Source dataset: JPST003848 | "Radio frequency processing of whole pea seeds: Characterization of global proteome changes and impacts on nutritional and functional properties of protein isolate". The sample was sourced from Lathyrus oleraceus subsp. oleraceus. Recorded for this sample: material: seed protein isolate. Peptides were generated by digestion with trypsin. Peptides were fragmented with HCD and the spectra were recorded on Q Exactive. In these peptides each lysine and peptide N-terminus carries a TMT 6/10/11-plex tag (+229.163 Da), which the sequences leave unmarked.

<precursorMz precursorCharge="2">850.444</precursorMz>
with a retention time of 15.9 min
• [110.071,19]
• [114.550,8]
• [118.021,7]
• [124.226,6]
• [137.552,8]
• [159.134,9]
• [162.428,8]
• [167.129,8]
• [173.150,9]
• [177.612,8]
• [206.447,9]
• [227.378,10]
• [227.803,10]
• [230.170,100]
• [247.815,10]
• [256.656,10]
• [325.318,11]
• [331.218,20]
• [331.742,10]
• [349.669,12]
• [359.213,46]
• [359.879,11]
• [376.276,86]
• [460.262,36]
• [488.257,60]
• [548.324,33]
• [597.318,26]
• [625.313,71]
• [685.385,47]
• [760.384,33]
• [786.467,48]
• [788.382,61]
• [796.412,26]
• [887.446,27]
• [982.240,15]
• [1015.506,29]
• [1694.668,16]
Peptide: EEHYVQHGDK [99%]
PTMs: only the fixed ones | Molecular formula: C69[13C]8H116N18[15N]2O23 | Calculated mass: 1698.8731 Da | Explained intensity: 75% | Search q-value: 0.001 | Neutral mass: 1698.873 Da | Order not shown by the fragments: G8-D9
Peak annotations: Imm-H = 110.07, tag ion = 230.17, a1 = 331.22, b1 = 359.21, y1 = 376.28, a2 = 460.26, b2 = 488.26, y3 = 548.32, a3 = 597.32, b3 = 625.31, y4 = 685.39, a4 = 760.38, b4 = 788.38, y5-NH3 = 796.41, b5 = 887.45, b6 = 1015.51